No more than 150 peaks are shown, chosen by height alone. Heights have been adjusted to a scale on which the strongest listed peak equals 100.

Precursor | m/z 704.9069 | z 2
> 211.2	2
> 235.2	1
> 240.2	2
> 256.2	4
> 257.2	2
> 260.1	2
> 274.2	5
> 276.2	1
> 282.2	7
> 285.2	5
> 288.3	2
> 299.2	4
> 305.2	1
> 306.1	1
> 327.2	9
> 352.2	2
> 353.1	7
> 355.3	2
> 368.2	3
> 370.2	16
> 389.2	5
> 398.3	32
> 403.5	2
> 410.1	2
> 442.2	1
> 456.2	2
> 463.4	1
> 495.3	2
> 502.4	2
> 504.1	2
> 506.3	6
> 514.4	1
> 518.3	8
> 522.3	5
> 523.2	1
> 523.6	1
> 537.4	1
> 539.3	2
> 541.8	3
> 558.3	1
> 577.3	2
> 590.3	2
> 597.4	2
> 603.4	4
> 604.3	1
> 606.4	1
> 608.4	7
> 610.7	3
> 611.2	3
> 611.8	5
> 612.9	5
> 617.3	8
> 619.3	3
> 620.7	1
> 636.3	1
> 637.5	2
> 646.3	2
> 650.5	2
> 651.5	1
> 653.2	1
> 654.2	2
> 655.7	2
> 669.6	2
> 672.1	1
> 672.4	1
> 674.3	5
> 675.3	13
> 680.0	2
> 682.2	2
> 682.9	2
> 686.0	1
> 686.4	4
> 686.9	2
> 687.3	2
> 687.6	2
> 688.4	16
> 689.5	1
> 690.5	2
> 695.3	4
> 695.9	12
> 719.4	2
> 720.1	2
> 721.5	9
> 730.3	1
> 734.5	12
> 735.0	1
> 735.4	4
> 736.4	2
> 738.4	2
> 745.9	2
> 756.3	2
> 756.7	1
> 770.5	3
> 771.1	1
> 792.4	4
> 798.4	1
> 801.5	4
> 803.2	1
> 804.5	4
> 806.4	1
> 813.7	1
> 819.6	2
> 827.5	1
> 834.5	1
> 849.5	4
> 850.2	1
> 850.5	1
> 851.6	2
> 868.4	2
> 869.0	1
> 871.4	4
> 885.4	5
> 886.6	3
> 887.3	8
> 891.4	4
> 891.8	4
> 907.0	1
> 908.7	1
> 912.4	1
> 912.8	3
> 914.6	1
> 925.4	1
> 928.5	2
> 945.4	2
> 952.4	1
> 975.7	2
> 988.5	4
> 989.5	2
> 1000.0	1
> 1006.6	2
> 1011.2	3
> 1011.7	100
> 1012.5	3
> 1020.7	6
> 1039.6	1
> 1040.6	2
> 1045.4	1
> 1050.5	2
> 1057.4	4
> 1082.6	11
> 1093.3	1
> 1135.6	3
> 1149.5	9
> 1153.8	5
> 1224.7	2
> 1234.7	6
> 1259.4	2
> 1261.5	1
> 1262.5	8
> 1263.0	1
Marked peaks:
- y2, 274.2
- y3, 389.2
- y4, 518.3
- y5, 617.3
- y6, 688.4
- y7, 801.5
- y9, 1011.7
- y9 2+, 506.3
- y10, 1082.6
- y10 2+, 541.8
- y12, 1224.7
- b4, 327.2
- b5, 398.3
- b7, 608.4
- b8, 721.5
- b11, 1020.7
- b12, 1135.6
- b13, 1234.7
- b7-H2O, 590.3
- a4, 299.2
- a5, 370.2
- precursor-H2O 2+, 695.9
- y6 isotope, 689.5
Peptide: ALAAAPLLAVEDVR (near certain)
Modifications: none; Molecular formula: C63H109N17O19; Matched intensity: 46%; Cleavages seen: 10 of 13; Precursor neutral mass: 1407.799 Da; Residues the ladder does not order: A1-L2, P6-L7

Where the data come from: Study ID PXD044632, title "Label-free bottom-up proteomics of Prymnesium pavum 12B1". Organism of origin: Prymnesium parvum. Recorded for this sample: strain: 12B1; material: lyophilized cell pellet; extract: tryptic peptides (urea/SDS lysate). The digestion used trypsin. Instrument: Orbitrap Fusion; fragmentation: CID. Fragment tolerance: 0.5 m/z.